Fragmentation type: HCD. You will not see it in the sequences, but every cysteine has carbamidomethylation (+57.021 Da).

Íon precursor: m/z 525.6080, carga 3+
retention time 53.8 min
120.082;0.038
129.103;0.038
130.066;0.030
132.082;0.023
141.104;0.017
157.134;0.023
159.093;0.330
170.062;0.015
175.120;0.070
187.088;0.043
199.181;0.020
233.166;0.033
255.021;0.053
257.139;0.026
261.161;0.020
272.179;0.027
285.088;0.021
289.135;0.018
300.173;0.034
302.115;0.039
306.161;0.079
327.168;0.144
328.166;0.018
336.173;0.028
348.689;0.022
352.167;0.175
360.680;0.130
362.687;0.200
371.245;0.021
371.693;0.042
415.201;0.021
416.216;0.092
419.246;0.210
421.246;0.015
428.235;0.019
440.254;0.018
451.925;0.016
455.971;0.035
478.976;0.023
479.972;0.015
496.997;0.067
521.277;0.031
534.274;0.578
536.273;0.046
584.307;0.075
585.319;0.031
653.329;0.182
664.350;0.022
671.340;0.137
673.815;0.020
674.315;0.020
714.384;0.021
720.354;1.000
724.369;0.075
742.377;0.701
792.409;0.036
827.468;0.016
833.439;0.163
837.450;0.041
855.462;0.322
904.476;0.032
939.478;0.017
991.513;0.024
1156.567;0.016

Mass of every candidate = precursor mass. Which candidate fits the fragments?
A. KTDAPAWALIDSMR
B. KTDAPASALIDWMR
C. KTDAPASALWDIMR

C, sequence KTDAPASALWDIMR. b and y ions with a match: 6 for A, 16 for B and 20 for C.

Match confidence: 0.99
Fragment annotation: 175.120 -> y1, 306.161 -> y2, 419.246 -> y3, 534.274 -> y4, 720.354 -> y5, 360.680 -> y5^2+, 833.439 -> y6, 904.476 -> y7, 991.513 -> y8, 416.216 -> b4, 257.139 -> b5^2+, 584.307 -> b6, 671.340 -> b7, 336.173 -> b7^2+, 742.377 -> b8, 371.693 -> b8^2+, 855.462 -> b9, 428.235 -> b9^2+, 521.277 -> b10^2+, 1156.567 -> b11, 289.135 -> y2-NH3, 352.167 -> y5-NH3^2+, 327.168 -> b3-H2O, 653.329 -> b7-H2O, 724.369 -> b8-H2O, 362.687 -> b8-H2O^2+, 837.450 -> b9-H2O, 714.384 -> a8, 827.468 -> a9, 272.179 -> int(LW-CO), 300.173 -> int(LW), 302.115 -> int(WD), 415.201 -> int(LWD), 440.254 -> int(PASAL), 159.093 -> W immonium